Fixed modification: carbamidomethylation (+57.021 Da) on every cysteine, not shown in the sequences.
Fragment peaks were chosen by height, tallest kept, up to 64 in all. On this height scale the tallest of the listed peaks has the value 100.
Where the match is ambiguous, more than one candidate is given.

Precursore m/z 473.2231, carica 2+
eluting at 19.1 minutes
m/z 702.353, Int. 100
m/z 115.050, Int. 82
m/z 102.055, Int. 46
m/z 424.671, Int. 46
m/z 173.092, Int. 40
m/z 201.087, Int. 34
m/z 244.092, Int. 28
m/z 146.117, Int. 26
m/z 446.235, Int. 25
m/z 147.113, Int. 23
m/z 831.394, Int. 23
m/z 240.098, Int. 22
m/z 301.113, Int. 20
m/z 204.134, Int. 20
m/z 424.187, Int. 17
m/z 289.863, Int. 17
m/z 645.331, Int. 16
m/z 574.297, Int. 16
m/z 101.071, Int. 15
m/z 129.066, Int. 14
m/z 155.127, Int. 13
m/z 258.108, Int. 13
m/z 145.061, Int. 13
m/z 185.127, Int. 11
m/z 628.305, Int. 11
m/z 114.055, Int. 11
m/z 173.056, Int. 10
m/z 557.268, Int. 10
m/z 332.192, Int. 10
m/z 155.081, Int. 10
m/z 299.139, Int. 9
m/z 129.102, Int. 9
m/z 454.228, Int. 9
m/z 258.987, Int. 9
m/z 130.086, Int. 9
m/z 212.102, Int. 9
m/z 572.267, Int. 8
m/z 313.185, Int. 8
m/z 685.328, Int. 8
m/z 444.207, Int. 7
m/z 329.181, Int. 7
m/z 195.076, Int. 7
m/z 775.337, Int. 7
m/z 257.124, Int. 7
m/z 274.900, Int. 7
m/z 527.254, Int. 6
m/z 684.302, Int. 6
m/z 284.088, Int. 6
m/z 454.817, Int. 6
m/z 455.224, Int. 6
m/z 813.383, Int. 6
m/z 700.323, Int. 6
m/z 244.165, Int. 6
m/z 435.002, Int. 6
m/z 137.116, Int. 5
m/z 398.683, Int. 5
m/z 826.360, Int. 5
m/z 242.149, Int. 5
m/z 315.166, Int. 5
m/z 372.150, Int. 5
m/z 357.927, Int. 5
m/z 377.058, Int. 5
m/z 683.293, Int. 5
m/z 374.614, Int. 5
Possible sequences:
1) [Carbamyl]-AEGAQNQGK	firm
Mods: carbamylation on the N-terminus | Molecular formula: C36H60N14O16 | Explained intensity: 56% | Protein match: Ribosome-binding protein 1 (RRBP1, Q9P2E9) | Protein's organism: Homo sapiens | Order not fixed by the main ion series: none
What each peak is: {"immonium Q": 101.071, "immonium E": 102.055, "b1": 115.050, "internal-GA": 129.066, "y1-H2O": 129.102, "y1-NH3": 130.086, "y1": 147.113, "y2": 204.134, "internal-EGA-H2O": 240.098, "b2": 244.092, "internal-GAQ": 257.124, "internal-EGA": 258.108, "b3": 301.113, "y3-NH3": 315.166, "y3": 332.192, "b4": 372.150, "y4": 446.235, "y5-NH3": 557.268, "y5": 574.297, "y6-NH3": 628.305, "y6": 645.331, "y7-NH3": 685.328, "y7": 702.353, "y8-H2O": 813.383, "y8": 831.394}

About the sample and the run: Species of origin: Homo sapiens. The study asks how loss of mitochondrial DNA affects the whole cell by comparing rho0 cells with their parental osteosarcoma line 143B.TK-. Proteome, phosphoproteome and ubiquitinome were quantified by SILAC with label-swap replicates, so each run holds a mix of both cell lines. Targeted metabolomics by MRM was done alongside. Conditions of this sample: material: cells; strain: 143B.TK- and its rho0 derivative (mixed); method: SILAC labelling, Q Exactive; silac mix: rho0 cells versus parental 143B.TK- cells. Protease used: trypsin. Dissociation method: HCD.